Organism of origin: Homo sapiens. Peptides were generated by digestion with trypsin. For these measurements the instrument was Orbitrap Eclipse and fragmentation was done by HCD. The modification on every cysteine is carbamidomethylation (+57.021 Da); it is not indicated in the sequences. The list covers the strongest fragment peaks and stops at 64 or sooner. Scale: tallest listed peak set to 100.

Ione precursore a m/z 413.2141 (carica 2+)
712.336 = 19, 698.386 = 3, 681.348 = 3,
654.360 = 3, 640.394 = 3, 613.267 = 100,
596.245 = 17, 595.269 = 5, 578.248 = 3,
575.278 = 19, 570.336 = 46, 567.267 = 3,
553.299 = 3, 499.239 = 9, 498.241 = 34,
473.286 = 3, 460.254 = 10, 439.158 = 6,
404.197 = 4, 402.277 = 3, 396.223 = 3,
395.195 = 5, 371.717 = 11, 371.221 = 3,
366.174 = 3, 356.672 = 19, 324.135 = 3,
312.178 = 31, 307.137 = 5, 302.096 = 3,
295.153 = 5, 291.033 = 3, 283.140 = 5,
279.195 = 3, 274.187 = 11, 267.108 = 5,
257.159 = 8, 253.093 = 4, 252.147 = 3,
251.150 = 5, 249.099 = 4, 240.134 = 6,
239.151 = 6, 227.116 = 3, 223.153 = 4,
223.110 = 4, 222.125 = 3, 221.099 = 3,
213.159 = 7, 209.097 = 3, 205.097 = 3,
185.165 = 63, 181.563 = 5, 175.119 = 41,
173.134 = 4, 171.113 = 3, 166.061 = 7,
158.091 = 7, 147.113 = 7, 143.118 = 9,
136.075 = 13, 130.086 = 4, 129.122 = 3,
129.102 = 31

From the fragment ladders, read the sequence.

A precursor at m/z 413.2141 with charge 2+ means a neutral mass of 824.414 Da.

From a start of water plus a proton (19.018), the y ions read from the C-terminal end:
y1 175.119: +156.101 = R
y2 274.187: +99.068 = V
y? 460.254: +186.067 = perhaps W, or A + D, or E + G (order unknown)
y? 575.278: +115.024 = D
y? 712.336: +137.058 = H
From the last y ion to the intact peptide (MH+): 113.08 = L/I

For the b series, read from the N-terminus and start from a proton (1.007):
b2 251.150: +250.143 = perhaps H + L/I (order unknown)
b3 366.174: +115.024 = D

That gives LHD{186.067}VR; these steps do not settle the rest. Read L as L or I.

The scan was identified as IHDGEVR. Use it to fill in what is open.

Gap 186.067 -> GE (186.064)
Peptide mass: 824.414 Da (calculated).

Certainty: very strong
Assignments:
m/z 158.09: y1-17
m/z 175.12: y1
m/z 223.15: a2
m/z 251.15: b2
m/z 257.16: y2-17
m/z 274.19: y2
m/z 302.10: DGE internal
m/z 356.67: y6(2+)
m/z 366.17: b3
m/z 439.16: HDGE internal
m/z 460.25: y4
m/z 575.28: y5
m/z 712.34: y6